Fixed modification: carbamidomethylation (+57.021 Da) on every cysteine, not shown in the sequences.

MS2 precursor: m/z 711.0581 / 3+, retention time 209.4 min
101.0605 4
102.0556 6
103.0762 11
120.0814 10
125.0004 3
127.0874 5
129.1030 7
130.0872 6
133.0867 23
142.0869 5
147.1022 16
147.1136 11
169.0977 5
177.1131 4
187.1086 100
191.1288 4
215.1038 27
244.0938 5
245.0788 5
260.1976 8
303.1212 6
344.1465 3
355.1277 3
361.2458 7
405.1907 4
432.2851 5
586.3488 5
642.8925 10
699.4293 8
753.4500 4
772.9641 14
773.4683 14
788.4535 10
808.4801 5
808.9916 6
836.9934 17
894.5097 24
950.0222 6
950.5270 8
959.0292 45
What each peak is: 147.1136 is y1 +K, 260.1976 is y2 +L, 361.2458 is y3 +T, 432.2851 is y4 +A, 788.4535 is y8, 586.3488 is y11^2+ +RQV, 642.8925 is y12^2+ +L, 699.4293 is y13^2+ +L, 772.9641 is y14^2+ +F, 808.4801 is y15^2+ +A, 836.9934 is y16^2+ +G, 894.5097 is y17^2+ +D, 959.0292 is y18^2+ +E, 215.1038 is b2 +DV, 344.1465 is b3 +E, 129.1030 is y1-H2O, 130.0872 is y1-NH3, 950.0222 is y18-H2O^2+, 187.1086 is a2, 244.0938 is int DGA, 245.0788 is int ED, 102.0556 is imm(E), 120.0814 is imm(F), 773.4683 is y14^2+ M+1, 950.5270 is y18-H2O^2+ M+1
Likeliest peptide: DVEDGAFLLRQVGEAVATLK (near certain)
Mods: none | Theoretical neutral mass: 2130.1321 Da | Error: +9.6 ppm | Cleavages seen: 13 of 19 | Neutral mass: 2130.152 Da

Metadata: Sample origin: Homo sapiens. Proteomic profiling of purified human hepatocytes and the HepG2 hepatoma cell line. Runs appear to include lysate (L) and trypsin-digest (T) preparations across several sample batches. Sample details: method: Q Exactive, LC-MS/MS. The protease here was trypsin. Fragmentation = HCD.